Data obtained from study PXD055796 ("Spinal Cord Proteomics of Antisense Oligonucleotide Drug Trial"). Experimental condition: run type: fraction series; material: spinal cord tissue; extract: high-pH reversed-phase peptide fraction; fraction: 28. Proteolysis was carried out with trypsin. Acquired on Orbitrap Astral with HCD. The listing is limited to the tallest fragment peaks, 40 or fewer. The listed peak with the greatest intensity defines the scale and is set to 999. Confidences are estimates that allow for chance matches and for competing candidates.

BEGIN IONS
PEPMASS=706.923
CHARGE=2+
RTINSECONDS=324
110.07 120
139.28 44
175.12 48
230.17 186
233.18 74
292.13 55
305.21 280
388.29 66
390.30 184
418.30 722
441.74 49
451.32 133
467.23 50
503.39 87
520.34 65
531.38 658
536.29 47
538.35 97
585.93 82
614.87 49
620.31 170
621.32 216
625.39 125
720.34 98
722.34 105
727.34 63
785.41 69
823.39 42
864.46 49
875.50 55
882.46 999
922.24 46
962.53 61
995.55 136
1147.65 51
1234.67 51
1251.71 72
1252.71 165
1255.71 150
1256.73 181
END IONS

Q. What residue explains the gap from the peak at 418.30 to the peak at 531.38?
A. Subtraction gives 113.08, which matches the residue mass of leucine or isoleucine (L/I) (113.08).

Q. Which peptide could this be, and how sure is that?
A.
1) (tmtpro)-LLPC(cam)SSK(tmtpro) [secure]

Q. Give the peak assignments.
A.
882.46 y5
418.30 b1
531.38 b2
305.21 cleaved tag
390.30 a1
995.55 y6
451.32 y1
625.39 y3
538.35 y2
503.39 a2
785.41 y4
520.34 y2-H2O
962.53 b6
875.50 b5
864.46 y5-H2O
441.74 y5²⁺

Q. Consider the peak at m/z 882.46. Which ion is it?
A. The annotation at m/z 882.46 is y5, which stands for the last 5 residues (PCSSK), charge 1+.

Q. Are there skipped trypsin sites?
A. The peptide contains none.

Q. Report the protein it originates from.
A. GPI-anchor transamidase component PIGT (PIGT, Q969N2), residues 192 to 198.